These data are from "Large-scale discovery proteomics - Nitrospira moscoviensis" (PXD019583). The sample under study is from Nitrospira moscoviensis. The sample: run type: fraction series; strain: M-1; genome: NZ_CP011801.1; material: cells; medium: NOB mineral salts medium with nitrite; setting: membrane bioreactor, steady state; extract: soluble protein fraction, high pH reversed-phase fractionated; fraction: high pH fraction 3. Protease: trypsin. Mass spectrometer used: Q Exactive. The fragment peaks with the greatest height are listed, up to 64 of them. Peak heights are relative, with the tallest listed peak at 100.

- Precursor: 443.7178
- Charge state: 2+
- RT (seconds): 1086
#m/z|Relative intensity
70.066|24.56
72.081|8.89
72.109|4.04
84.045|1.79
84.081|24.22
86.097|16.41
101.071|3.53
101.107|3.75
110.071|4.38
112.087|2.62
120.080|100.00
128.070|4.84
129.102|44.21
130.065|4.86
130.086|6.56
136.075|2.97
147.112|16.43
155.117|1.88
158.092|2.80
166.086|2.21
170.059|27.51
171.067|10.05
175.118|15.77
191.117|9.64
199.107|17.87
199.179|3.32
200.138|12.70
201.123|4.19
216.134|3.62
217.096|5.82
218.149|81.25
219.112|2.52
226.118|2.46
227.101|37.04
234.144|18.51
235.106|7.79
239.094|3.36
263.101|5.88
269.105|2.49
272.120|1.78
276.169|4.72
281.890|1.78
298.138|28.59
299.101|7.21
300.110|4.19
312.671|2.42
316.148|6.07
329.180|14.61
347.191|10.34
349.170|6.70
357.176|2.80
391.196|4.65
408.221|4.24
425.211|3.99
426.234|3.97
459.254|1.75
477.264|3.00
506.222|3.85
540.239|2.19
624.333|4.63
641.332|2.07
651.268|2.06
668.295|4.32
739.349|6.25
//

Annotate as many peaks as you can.
120.080 immonium F | 129.102 y1-H2O | 84.081 immonium K-NH3 | 234.144 y2 | 147.112 y1 | 235.106 a2 | 349.170 y3 | 130.086 y1-NH3 | 263.101 b2 | 391.196 int(DFK) | 624.333 y5 | 506.222 int(DFKD) | 101.107 immonium K | 216.134 y2-H2O | 477.264 y4 | 312.671 y5²⁺ | 459.254 y4-H2O

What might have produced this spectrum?
FDFKDSK (very strong, 99%)

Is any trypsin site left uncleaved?
1 skipped, after K4.